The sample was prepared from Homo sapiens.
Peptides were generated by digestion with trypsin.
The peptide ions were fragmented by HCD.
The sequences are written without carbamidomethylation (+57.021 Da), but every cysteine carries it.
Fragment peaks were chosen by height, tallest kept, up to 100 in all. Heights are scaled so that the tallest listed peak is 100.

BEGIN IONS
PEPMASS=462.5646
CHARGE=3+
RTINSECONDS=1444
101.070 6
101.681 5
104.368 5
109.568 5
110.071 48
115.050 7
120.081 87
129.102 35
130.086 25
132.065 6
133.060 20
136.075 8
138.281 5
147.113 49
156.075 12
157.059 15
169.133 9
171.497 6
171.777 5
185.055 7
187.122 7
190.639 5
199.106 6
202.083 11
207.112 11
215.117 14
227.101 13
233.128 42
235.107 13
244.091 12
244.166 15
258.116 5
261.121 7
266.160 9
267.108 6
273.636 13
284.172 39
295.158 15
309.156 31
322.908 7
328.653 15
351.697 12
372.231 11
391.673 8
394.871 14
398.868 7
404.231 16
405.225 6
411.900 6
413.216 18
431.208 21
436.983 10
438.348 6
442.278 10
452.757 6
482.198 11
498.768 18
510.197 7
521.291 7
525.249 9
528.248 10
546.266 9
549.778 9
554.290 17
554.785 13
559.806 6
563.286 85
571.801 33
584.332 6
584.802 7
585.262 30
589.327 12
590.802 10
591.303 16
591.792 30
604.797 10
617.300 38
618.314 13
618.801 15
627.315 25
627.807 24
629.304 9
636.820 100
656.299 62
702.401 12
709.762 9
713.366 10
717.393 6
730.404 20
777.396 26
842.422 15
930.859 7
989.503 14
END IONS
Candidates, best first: {"[Acetyl]-AFERAIAGDEHK": "confident"}
Modified residues: acetylation on the N-terminus | Chemical formula: C60H92N18O20 | Calculated monoisotopic mass: 1384.6735 Da | Bond coverage: 11 of 11 | Organism: Homo sapiens
Identified fragments: [(110.07, "immonium H"), (120.08, "immonium F"), (129.10, "y1-H2O"), (130.09, "y1-NH3"), (147.11, "y1"), (207.11, "y3²⁺"), (233.13, "a2"), (244.09, "AGD internal"), (261.12, "b2"), (266.16, "y2-H2O"), (267.11, "EH internal"), (273.64, "b4²⁺"), (284.17, "y2"), (309.16, "b5²⁺"), (328.65, "y6²⁺"), (413.22, "y3"), (498.77, "y9²⁺"), (528.25, "y4"), (546.27, "b4"), (554.29, "y10-H2O²⁺"), (563.29, "y10²⁺"), (585.26, "y5"), (617.30, "b5"), (627.81, "y11-H2O²⁺"), (636.82, "y11²⁺"), (656.30, "y6"), (713.37, "b6-NH3")]